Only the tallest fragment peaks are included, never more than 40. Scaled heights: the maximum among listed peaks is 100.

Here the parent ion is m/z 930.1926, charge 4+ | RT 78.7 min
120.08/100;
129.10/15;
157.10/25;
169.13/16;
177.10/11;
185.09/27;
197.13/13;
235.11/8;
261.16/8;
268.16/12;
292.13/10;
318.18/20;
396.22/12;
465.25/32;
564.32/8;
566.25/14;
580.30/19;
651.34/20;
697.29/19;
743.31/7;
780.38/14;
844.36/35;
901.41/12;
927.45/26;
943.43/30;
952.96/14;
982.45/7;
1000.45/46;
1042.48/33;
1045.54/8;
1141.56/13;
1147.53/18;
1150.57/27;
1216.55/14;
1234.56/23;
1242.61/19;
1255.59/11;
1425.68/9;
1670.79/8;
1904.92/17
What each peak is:
- y2, 261.16
- y3, 318.18
- y4, 465.25
- y5, 564.32
- y6, 651.34
- y7, 780.38
- y8, 927.45
- y9, 1042.48
- y10, 1141.56
- y11, 1255.59
- y13, 1425.68
- y16, 1670.79
- y18, 1904.92
- y18(2+), 952.96
- y22(2+), 1150.57
- y24(2+), 1242.61
- b5, 566.25
- b6, 697.29
- b7, 844.36
- b8, 943.43
- b9, 1000.45
- b10, 1147.53
- b11, 1234.56
- y1-18, 129.10
- b9-18, 982.45
- b11-18, 1216.55
- VG internal, 157.10
- PV-28 internal, 169.13
- SP internal, 185.09
- PV internal, 197.13
- PVA internal, 268.16
- GFS internal, 292.13
- PVAQ internal, 396.22
- PTHEMF internal, 743.31
- Imm-F, 120.08
Top hit: TPTHEMFVGFSPSPVAQPHSSAGLNVDFESVFGNK
How sure: almost certain
Modified residues: none
Formula: C167H245N43O52S
Precursor error: -4.2 ppm
Backbone bonds with an ion: 21 of 34
Protein: Phosphatidylinositol-binding clathrin assembly protein (Picalm, Q7M6Y3)
Taxon: Mus musculus

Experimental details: Sample: Mus musculus. Recorded for this sample: material: male germ cells; fraction: fraction 4. The digest was prepared with trypsin. Fragmentation by HCD; spectra measured on Q Exactive HF.